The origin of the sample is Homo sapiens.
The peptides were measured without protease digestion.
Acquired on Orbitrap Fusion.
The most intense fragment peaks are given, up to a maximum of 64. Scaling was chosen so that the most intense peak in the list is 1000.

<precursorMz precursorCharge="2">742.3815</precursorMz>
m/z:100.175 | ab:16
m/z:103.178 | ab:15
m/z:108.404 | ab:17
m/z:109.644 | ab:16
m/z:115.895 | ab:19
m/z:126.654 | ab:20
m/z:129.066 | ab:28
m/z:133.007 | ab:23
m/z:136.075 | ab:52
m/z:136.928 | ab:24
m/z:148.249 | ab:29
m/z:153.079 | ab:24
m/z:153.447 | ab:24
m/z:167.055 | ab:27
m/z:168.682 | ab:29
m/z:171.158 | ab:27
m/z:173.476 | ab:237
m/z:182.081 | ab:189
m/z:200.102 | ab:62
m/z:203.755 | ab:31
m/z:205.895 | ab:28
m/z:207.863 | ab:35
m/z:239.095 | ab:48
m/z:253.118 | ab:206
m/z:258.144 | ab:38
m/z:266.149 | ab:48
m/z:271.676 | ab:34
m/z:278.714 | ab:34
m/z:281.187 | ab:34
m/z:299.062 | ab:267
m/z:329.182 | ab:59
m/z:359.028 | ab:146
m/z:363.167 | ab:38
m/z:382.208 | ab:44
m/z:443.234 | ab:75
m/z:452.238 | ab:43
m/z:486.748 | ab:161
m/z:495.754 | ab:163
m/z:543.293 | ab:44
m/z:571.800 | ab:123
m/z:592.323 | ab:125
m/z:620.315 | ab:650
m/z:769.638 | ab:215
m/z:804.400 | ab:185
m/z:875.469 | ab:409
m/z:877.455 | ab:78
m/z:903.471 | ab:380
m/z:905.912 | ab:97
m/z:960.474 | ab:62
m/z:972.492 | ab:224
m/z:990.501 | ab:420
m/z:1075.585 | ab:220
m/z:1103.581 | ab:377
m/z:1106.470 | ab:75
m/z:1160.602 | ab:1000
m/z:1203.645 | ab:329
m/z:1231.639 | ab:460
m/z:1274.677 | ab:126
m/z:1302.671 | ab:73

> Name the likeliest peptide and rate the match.
TYRAQPSVSLGAAY
How sure: firm

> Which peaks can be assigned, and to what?
129.07 int. GA
136.08 Y immonium
182.08 y1
200.10 int. AQ
253.12 y2
258.14 int. SLG
329.18 int. SLGA
363.17 y4-H2O
443.23 b8-H2O^2
452.24 b8^2
486.75 b9-H2O^2
495.75 b9^2
543.29 b10-H2O^2
571.80 b11-H2O^2
592.32 a5
620.32 b5
804.40 b7
875.47 a8
903.47 b8
972.49 b9-H2O
990.50 b9
1075.59 a10
1103.58 b10
1160.60 b11
1203.65 a12
1231.64 b12
1274.68 a13
1302.67 b13

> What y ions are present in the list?
y1 and y2.

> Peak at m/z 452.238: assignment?
m/z 452.238 is due to b8^2, that is, the first 8 residues (TYRAQPSV), charge 2+.

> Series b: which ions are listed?
b5, b7, b8, b9, b10, b11, b12 and b13.